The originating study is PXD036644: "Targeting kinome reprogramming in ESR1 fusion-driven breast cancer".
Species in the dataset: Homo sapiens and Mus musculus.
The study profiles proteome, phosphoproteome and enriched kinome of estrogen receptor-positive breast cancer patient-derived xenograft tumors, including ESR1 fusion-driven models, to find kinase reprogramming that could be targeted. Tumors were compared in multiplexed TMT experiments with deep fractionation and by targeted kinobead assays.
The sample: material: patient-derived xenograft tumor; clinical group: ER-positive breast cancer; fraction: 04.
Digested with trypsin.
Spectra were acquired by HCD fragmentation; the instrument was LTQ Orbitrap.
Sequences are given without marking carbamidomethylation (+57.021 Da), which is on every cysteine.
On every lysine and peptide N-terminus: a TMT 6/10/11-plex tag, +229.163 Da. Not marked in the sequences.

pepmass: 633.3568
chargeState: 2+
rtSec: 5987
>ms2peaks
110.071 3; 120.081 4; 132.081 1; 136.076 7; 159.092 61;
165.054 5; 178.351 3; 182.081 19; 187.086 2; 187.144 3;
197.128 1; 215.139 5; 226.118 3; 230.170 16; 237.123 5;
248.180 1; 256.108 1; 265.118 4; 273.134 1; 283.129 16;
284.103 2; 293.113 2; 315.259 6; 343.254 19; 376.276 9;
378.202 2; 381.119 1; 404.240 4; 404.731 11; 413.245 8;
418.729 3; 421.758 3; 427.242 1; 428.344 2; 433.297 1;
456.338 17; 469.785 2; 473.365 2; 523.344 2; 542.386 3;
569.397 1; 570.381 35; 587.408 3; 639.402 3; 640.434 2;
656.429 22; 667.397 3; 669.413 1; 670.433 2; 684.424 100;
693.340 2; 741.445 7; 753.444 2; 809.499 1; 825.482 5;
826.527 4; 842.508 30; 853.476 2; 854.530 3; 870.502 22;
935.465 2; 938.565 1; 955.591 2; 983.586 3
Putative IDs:
1. LLNNWLTY (very high)
Modified residues: only the fixed ones; Chemical formula: C58[13C]4H93N12[15N]O15; Share of listed intensity explained: 77%; Bond coverage: 7 of 7; Observed mass: 1264.699 Da; Order taken from the database: none
What each peak is: y1 182.081, y2 283.129, b1 343.254, b2 456.338, b3 570.381, b4 684.424, b5 870.502, b6 983.586, y2-H2O 265.118, y3-H2O 378.202, b4-NH3 667.397, b5-NH3 853.476, a1 315.259, a2 428.344, a3 542.386, a4 656.429, a5 842.508, a6 955.591, internal LT-CO 187.144, internal LT-H2O 197.128, internal LT 215.139, Y immonium 136.076, W immonium 159.092, cleaved tag 230.170